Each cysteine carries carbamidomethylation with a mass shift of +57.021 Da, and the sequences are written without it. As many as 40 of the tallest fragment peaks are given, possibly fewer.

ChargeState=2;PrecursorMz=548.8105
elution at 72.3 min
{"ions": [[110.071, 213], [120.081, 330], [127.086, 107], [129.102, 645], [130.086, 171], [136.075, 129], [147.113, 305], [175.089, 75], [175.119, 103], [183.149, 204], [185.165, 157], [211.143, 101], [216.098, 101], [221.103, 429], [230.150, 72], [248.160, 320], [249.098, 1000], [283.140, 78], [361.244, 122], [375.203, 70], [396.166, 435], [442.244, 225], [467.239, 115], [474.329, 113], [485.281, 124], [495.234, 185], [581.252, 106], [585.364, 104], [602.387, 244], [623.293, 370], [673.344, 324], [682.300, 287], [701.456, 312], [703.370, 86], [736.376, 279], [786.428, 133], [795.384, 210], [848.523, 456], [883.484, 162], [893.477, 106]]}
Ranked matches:
#1 [Gln->pyro-Glu]-QHFVQLLTK	99%
PTMs: cyclisation to pyroglutamate on the N-terminus | Precursor error: -1.1 ppm | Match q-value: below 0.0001 | Measured neutral mass: 1095.606 Da | Residues the ladder does not order: Q1-H2
Peak identities:
249.098  b2
129.102  y1-H2O
848.523  y7
396.166  b3
221.103  a2
623.293  b5
120.081  Imm-F
248.160  y2
701.456  y6
147.113  y1
736.376  b6
602.387  y5
110.071  Imm-H
495.234  b4
130.086  y1-NH3
361.244  y3
467.239  b8-NH3 2+
474.329  y4
585.364  y5-NH3
230.150  y2-H2O
375.203  internal-FVQ

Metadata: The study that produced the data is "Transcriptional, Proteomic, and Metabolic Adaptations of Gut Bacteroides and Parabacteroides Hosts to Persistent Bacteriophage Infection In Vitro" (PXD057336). Pellets and lyophilized supernatants were lysed in SDS/TEAB, reduced with DTT, alkylated with IAA and trypsin-digested on S-Trap columns. 1D nanoLC-MS/MS ran on a 75 cm C18 column with a 140 min gradient on an Orbitrap Exploris 480, top-15 DDA. Proteolysis was carried out with trypsin. The mass spectrometer used was Orbitrap Exploris 480, with HCD as the fragmentation method.